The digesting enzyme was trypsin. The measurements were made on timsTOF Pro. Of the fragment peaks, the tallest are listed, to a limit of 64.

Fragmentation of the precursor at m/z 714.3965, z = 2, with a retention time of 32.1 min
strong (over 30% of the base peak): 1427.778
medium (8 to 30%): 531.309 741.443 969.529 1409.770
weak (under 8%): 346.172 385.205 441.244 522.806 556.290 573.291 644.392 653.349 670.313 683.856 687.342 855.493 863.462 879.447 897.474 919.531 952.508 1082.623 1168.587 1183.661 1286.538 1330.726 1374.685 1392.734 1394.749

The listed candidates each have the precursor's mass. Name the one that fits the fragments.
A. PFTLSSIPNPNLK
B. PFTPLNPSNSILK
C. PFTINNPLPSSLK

C
Series b and y, matched ions: 6 for A, 5 for B and 12 for C.

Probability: 99%
Assigned peaks: {"346.172": "b3+", "385.205": "internal LPSS", "441.244": "b4-H2O+", "531.309": "y5+", "573.291": "b5+", "644.392": "y6+", "670.313": "b6-NH3+", "687.342": "b6+", "741.443": "y7+", "855.493": "y8+", "897.474": "b8+", "952.508": "y9-NH3+", "969.529": "y9+", "1082.623": "y10+", "1168.587": "b11+", "1183.661": "y11+", "1330.726": "y12+", "1427.778": "p+"}